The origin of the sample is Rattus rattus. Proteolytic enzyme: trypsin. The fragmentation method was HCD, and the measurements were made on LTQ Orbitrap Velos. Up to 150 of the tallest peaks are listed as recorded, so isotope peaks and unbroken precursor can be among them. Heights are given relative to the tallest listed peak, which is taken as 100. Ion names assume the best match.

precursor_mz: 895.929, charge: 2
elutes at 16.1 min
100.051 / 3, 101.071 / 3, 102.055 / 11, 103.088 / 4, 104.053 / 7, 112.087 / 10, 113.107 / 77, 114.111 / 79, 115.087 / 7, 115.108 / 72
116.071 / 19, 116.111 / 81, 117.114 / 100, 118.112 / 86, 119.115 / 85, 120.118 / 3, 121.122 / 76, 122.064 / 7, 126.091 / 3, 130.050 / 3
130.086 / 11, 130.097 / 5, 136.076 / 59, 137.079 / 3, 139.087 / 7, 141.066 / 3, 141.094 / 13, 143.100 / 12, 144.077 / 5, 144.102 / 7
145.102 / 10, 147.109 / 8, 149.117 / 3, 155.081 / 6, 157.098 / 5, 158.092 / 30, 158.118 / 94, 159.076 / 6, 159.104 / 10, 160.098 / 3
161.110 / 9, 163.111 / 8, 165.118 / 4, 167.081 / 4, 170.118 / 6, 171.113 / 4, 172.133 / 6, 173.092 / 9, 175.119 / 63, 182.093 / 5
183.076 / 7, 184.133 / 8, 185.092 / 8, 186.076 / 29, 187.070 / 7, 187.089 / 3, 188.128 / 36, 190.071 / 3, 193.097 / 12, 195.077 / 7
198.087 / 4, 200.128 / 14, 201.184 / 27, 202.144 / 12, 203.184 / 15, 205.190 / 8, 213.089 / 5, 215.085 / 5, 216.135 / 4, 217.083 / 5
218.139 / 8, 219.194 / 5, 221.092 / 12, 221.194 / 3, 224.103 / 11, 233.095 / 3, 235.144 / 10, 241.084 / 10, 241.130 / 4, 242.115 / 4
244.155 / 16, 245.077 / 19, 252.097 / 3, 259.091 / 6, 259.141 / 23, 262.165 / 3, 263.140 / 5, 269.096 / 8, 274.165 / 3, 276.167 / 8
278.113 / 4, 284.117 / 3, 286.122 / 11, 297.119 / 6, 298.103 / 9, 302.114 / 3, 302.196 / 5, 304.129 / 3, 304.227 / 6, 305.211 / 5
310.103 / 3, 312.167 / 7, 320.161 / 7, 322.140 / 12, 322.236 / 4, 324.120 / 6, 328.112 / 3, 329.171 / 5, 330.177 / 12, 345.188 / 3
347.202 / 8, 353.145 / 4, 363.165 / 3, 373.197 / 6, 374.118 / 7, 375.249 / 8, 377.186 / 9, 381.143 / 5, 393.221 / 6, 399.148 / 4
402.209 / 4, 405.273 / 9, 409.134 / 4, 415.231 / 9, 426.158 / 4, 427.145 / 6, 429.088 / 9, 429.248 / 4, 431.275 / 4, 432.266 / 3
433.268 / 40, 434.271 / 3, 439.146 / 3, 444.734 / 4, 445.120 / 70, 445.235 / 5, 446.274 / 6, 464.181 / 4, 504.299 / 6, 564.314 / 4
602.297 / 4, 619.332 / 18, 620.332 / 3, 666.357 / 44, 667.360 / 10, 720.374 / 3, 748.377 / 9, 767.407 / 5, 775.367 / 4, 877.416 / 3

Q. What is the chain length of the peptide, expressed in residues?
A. Number of residues: 13.

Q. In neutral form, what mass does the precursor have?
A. Neutral mass = 2 × (m/z − 1.00728) = 1789.843 Da.

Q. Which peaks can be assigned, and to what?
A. 175.12 = y1, 276.17 = y2, 347.20 = y3, 446.27 = y4, 666.36 = y6, 767.41 = y7, 433.27 = b1, 504.30 = b2, 619.33 = b3, 748.38 = b4, 877.42 = b5, 158.09 = y1-NH3, 259.14 = y2-NH3, 330.18 = y3-NH3, 429.25 = y4-NH3, 602.30 = b3-NH3, 405.27 = a1, 720.37 = a4, 304.13 = internal TGY-H2O, 320.16 = internal GYV, 322.14 = internal TGY, 374.12 = internal DEE, 101.07 = imm. Q, 102.06 = imm. E, 104.05 = imm. M, 112.09 = imm. R-NH3, 136.08 = imm. Y, 305.21 = tag ion, 113.11 = reporter, 114.11 = reporter, 115.11 = reporter, 116.11 = reporter, 117.11 = reporter, 118.11 = reporter, 119.12 = reporter, 120.12 = reporter, 121.12 = reporter, 137.08 = imm. Y isotope, 434.27 = b1 isotope, 620.33 = b3 isotope, 667.36 = y6 isotope

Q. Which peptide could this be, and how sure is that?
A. (itraq8)-QADEEM(ox)TGYVATR
Confidence: very strong
Alternative assignments: none in contention

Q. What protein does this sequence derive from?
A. mitogen-activated protein kinase (Mapk11, A0A0G2KB06, Rattus norvegicus), residues 201 to 213.